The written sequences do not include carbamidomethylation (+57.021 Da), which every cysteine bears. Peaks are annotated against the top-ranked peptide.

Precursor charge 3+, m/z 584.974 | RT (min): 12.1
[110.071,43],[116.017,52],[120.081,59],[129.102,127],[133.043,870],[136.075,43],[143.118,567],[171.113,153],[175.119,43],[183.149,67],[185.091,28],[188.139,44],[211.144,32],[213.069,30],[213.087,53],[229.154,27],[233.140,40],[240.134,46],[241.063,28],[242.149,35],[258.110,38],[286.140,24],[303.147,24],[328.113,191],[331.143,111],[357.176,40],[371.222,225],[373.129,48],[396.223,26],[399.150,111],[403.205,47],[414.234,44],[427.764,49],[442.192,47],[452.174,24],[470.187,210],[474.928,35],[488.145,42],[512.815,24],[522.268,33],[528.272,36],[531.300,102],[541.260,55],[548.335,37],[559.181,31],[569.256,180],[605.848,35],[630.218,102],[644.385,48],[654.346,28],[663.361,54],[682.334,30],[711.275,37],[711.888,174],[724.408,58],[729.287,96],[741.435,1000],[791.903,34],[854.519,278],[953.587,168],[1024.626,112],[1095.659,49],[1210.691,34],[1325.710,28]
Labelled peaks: y1 +R at 175.119, y3 +NN at 403.205, y4 +K at 531.300, y5 +I at 644.385, y6 +P at 741.435, y6^2 at 371.222, y7 +I at 854.519, y7^2 at 427.764, y8 +V at 953.587, y9 +A at 1024.626, y9^2 at 512.815, y10 +A at 1095.659, y10^2 at 548.335, y11 +D at 1210.691, y11^2 at 605.848, y12 +D at 1325.710, y12^2 at 663.361, y13^2 +P at 711.888, y13^3 at 474.928, y14^2 +C at 791.903, y14^3 at 528.272, b2 +GI at 171.113, b3 +C at 331.143, b7 at 729.287, y6-NH3 at 724.408, b7-H2O at 711.275, a2 at 143.118, a3 at 303.147, internal IP-CO at 183.149, internal PD-CO at 185.091, internal IP at 211.144, internal PD at 213.087, internal AAV at 242.149, internal DAA at 258.110, internal PDD at 328.113, internal DAAV at 357.176, internal PDDA at 399.150, internal PDDAA at 470.187, internal CPDD at 488.145, internal PDDAAV at 569.256, immonium C(cam) at 133.043
Leading candidate: GICPDDAAVIPIKNNR, 99%
Mods: only the fixed ones
Molecular formula: C74H125N23O24S
Share of listed intensity explained: 84%
Backbone bonds with an ion: 13 of 15
Source protein: Prolactin-inducible protein (PIP, P12273)
Residues: 121-136
Species: Homo sapiens
Neutral mass: 1751.900 Da

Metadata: Organism of origin: Homo sapiens. Development of a multiplex selected reaction monitoring assay for 15 human tissue kallikreins using synthetic heavy-labeled peptides. Performance was tested on several mass spectrometers and on seminal plasma, sweat and cervico-vaginal fluid. The sample: material: sweat. Fragmented by HCD.